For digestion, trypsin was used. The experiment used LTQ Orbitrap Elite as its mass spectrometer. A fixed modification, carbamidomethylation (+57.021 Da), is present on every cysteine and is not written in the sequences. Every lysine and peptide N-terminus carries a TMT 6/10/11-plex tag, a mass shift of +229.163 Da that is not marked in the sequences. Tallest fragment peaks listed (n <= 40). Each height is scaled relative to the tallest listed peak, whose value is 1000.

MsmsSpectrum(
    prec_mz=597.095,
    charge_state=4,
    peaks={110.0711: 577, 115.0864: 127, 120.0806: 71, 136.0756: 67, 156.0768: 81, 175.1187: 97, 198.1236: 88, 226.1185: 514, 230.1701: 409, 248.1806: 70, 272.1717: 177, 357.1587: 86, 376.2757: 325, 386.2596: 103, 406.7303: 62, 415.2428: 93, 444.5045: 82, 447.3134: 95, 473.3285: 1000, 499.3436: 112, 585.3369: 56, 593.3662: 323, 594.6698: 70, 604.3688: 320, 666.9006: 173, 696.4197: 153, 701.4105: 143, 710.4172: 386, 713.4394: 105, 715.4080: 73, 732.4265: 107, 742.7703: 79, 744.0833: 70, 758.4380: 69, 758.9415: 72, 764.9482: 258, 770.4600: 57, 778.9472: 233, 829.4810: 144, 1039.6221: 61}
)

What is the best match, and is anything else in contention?
GVIVDKDFSHPQMPK (99%)

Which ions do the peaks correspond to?
376.2757  y(1)+
473.3285  y(2)+
604.3688  y(3)+
732.4265  y(4)+
829.4810  y(5)+
415.2428  y(5)++
386.2596  b(2)+
499.3436  b(3)+
713.4394  b(5)+
593.3662  b(7)++
666.9006  b(8)++
710.4172  b(9)++
778.9472  b(10)++
594.6698  b(12)+++
715.4080  y(4)-NH3+
406.7303  y(5)-NH3++
701.4105  b(9)-H2O++
198.1236  int(PQ-CO)
226.1185  int(PQ)
357.1587  int(PQM)
110.0711  immonium H
120.0806  immonium F
230.1701  whole tag

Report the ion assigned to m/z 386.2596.
m/z 386.2596 is identified as b(2)+, representing the first 2 residues (GV), charge 1+.

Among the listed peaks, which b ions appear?
b2, b3, b5, b7, b8, b9, b10 and b12.

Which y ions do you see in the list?
y1, y2, y3, y4 and y5.

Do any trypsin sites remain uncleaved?
Count: 1. Location: after K6.